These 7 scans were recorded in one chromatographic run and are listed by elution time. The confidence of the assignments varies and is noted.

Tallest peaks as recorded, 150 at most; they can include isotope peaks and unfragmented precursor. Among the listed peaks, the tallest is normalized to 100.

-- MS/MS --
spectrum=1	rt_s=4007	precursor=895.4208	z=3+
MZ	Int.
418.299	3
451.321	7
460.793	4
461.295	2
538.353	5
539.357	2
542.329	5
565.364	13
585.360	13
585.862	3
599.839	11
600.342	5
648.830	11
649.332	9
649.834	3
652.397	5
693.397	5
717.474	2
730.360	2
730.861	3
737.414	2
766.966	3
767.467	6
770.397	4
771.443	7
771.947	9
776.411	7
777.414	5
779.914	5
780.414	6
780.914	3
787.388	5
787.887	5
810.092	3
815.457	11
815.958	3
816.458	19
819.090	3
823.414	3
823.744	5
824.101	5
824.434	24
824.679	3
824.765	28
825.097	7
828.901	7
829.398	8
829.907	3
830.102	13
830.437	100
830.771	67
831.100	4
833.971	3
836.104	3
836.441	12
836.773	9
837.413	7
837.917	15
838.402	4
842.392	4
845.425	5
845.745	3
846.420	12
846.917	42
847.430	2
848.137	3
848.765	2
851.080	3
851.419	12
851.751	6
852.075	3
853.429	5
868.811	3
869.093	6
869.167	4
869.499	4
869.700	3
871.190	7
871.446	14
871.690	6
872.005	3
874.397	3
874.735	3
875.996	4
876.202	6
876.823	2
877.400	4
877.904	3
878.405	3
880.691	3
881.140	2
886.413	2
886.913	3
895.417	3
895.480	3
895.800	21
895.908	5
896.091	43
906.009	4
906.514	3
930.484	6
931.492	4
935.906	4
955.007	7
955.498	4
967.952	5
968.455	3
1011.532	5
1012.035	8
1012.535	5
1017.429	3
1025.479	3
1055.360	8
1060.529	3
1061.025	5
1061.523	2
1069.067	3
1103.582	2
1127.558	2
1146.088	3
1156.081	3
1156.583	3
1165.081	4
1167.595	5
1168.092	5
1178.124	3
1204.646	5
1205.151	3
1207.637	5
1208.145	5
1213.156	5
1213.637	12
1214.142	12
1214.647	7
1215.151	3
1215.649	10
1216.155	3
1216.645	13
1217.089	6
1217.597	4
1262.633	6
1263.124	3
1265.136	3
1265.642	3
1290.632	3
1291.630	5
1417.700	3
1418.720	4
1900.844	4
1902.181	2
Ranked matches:
1. (tmtpro)-K(tmtpro)NS(ph)YDYNT(ph)DYNSK(tmtpro) - fairly high, 85%
2. another sequence or form - very low, 15%
Mass error: +0.6 ppm
From protein: AP2 domain transcription factor, putative (PF3D7_1107800, Q8IIS4)
Location: 1345-1357
Assignments:
y1 451.321
b3-H3PO4(2+) 460.793
b3-H3PO4(2+) isotope 461.295
y2 538.353
y2 isotope 539.357
b4-H3PO4(2+) 542.329
b5-H3PO4(2+) 599.839
b5-H3PO4(2+) isotope 600.342
b5(2+) 648.830
b5(2+) isotope 649.332
b5(2+) 2nd isotope 649.834
y3 652.397
b6(2+) 730.360
b6(2+) isotope 730.861
b7(2+) 787.388
b7(2+) isotope 787.887
y4 815.457
b8-H3PO4(2+) 828.901
b8-H3PO4(2+) isotope 829.398
b8-H3PO4(2+) 2nd isotope 829.907
b9-H3PO4(2+) 886.413
b9-H3PO4(2+) isotope 886.913
precursor(3+) 895.417
y5 930.484
y5 isotope 931.492
b10-H3PO4(2+) 967.952
b10-H3PO4(2+) isotope 968.455
y7-H3PO4 1127.558
y8-H3PO4 1290.632

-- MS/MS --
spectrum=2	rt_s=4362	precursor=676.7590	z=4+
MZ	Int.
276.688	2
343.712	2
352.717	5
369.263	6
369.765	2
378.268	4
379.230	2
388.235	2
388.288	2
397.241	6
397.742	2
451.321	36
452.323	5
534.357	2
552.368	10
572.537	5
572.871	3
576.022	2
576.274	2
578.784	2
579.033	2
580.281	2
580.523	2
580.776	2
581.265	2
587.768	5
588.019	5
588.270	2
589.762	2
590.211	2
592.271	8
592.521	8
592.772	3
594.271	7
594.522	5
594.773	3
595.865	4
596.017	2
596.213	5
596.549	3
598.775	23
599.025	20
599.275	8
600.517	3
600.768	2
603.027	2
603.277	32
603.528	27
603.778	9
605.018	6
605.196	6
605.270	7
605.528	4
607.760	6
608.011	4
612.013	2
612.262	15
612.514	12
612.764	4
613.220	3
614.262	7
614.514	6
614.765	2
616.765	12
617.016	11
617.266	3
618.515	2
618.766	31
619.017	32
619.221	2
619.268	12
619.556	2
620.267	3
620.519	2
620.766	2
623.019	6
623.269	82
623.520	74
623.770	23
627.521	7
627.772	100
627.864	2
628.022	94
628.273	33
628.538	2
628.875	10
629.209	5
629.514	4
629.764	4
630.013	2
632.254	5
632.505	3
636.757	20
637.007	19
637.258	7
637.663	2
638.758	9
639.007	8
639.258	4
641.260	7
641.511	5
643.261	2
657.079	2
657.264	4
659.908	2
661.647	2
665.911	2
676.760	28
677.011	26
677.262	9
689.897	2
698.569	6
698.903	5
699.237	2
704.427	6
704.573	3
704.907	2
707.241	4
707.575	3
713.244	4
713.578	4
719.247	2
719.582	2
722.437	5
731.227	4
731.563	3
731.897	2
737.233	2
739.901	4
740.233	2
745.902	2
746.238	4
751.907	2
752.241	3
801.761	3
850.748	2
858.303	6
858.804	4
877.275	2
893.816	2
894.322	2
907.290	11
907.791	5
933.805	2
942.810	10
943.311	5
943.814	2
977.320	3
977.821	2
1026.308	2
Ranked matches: no reliable match

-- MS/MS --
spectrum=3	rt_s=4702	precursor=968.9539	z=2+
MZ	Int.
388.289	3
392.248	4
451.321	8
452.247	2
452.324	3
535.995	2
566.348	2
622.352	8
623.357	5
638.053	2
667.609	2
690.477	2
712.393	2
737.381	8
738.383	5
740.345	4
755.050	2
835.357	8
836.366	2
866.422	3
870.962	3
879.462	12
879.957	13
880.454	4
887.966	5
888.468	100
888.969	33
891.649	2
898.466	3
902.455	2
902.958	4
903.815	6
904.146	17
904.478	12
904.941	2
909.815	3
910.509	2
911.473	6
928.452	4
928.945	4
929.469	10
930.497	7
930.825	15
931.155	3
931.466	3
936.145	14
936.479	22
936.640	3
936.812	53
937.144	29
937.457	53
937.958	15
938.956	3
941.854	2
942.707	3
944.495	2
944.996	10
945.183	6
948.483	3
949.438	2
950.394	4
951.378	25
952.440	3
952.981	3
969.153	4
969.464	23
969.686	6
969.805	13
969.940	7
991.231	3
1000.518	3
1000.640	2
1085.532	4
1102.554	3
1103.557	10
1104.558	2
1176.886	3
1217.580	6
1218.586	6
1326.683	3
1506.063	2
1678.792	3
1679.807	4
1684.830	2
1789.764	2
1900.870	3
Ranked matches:
1. (tmtpro)-SFT(ph)DENFNM(ox)K(tmtpro) - fairly high, 85%
2. another sequence or form - very low, 15%
Mass error: -0.1 ppm
From protein: Peptidyl-prolyl cis-trans isomerase (PF3D7_0322000, Q76NN7)
Location: 89-98
Assignments:
b1 392.248
y1 451.321
y1 isotope 452.324
b3-H3PO4 622.352
b3-H3PO4 isotope 623.357
y3 712.393
b4-H3PO4 737.381
b4-H3PO4 isotope 738.383
b4 835.357
b4 isotope 836.366
b5-H3PO4 866.422
y6-NH3 1085.532
y6 1102.554
y7 1217.580
y7 isotope 1218.586

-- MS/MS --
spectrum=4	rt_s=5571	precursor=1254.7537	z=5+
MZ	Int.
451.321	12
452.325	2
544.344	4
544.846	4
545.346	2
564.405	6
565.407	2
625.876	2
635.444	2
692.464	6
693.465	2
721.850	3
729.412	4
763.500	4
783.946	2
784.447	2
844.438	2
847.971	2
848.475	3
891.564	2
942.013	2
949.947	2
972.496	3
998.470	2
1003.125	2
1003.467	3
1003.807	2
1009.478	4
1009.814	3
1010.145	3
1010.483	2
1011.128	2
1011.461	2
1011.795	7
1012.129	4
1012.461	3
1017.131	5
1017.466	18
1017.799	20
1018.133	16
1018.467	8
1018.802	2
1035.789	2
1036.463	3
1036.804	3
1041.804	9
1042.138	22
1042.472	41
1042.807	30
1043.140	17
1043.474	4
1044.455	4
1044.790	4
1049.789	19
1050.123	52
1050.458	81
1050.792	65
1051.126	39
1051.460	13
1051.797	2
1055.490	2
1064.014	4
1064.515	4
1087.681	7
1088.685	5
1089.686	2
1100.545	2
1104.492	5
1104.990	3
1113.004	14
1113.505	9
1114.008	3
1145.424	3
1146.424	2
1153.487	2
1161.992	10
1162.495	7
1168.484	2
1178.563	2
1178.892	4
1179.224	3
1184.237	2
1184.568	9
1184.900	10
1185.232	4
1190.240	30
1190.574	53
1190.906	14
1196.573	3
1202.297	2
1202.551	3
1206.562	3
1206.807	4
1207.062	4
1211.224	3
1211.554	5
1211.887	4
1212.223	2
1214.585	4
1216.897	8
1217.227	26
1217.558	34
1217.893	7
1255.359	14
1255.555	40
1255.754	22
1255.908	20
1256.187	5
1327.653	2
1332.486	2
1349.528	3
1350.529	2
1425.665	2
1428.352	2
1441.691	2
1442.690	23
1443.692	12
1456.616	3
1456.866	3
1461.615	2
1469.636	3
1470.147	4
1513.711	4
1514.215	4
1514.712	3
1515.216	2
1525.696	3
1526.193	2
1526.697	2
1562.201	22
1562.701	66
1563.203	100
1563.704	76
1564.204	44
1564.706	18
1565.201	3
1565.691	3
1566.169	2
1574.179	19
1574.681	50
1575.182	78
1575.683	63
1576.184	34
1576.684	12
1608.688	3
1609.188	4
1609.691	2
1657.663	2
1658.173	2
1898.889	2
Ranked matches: no peptide assigned

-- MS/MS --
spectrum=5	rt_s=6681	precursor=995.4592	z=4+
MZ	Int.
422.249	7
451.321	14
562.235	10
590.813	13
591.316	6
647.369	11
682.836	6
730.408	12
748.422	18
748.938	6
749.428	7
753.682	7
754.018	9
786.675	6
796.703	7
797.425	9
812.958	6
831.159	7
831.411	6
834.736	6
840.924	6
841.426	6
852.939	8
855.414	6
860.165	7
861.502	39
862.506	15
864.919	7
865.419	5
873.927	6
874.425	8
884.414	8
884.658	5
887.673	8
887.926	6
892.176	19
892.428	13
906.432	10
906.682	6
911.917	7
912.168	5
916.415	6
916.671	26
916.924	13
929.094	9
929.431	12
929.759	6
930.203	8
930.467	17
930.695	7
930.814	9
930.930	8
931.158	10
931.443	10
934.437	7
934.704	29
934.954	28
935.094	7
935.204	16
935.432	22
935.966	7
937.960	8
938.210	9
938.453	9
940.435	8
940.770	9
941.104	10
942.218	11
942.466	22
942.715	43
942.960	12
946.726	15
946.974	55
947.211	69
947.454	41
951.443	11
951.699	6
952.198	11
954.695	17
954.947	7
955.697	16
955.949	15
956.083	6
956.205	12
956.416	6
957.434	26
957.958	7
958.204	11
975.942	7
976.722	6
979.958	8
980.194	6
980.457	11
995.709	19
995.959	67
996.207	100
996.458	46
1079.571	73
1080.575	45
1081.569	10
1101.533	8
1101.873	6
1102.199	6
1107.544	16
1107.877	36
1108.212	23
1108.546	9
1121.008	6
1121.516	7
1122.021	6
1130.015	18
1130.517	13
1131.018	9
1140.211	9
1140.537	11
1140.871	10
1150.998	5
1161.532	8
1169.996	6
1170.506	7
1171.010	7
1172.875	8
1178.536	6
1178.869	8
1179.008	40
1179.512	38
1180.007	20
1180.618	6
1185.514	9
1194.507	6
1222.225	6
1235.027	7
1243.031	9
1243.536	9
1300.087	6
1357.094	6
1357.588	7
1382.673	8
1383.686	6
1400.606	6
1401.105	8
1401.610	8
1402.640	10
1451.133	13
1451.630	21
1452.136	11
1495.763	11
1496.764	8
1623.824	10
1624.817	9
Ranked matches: unknown

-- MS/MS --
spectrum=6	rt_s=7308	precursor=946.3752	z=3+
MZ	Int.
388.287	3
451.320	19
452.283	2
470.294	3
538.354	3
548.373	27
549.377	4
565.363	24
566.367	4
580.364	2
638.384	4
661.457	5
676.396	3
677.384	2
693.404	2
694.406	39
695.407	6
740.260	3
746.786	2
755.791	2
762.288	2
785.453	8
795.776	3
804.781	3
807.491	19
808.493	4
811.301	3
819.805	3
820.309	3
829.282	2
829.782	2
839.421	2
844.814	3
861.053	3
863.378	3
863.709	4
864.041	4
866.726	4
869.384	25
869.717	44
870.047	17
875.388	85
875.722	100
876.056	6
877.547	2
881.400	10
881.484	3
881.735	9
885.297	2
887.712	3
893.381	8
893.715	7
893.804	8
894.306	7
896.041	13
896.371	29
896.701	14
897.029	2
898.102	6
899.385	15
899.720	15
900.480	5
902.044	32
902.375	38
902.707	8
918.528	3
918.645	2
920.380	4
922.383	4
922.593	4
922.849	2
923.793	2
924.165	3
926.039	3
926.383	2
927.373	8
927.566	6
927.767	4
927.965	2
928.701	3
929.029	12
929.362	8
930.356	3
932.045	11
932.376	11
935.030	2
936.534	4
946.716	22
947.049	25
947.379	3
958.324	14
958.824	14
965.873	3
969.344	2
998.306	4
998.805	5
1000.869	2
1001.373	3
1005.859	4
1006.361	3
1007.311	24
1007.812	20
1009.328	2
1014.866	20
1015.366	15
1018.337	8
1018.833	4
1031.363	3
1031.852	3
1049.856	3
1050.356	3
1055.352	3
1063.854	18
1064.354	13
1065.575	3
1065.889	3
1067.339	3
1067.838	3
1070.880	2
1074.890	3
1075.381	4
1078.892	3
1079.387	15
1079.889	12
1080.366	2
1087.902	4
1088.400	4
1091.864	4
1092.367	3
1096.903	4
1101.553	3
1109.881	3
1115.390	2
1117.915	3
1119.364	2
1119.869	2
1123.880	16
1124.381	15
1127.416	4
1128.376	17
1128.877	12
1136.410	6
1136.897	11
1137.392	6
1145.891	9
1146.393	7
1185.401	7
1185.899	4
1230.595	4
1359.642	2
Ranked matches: unidentified

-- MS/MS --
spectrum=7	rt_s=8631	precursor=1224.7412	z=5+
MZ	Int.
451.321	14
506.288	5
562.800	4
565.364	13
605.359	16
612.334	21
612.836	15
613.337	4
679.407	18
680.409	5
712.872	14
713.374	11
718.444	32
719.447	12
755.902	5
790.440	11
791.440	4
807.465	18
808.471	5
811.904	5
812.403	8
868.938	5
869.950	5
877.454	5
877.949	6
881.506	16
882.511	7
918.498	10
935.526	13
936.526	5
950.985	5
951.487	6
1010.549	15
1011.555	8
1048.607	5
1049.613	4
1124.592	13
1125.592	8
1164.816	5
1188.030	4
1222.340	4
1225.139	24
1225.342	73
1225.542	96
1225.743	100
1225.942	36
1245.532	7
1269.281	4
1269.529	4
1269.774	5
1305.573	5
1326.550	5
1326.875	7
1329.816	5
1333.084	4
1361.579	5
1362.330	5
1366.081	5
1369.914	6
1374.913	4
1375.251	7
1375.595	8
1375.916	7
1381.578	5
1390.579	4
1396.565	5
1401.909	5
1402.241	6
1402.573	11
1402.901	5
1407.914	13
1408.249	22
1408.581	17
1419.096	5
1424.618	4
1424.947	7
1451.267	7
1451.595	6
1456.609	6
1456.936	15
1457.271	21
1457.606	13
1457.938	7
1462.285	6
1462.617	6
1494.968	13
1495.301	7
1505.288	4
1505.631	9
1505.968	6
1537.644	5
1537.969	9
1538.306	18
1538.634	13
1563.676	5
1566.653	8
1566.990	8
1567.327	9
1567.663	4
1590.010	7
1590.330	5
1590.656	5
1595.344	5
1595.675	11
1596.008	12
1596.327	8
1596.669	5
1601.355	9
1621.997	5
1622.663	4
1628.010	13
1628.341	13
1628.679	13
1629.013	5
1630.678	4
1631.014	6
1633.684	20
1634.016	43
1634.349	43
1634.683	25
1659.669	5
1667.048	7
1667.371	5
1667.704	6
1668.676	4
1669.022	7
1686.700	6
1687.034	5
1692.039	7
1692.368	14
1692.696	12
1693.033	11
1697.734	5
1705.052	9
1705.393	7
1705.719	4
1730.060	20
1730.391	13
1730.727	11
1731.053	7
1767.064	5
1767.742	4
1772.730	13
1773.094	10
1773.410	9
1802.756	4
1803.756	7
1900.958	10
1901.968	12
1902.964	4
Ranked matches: no confident match

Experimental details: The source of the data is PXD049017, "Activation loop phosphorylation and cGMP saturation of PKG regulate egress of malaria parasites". The sample was prepared from Plasmodium falciparum 3D7. Recorded for this sample: strain: 3D7; material: schizonts; treatment: compound 2 for 2 h then washout for 15 min; extract: phosphopeptides (SMOAC TiO2 and Fe-NTA), high pH reversed-phase fraction; tmt mix: PKG-GFP control, pkg T695A and pkg T695E lines (rapamycin treated), 3 biological x 2 technical replicates; fraction: 4. Peptides were produced with trypsin as the protease. Acquired on Orbitrap Eclipse with CID.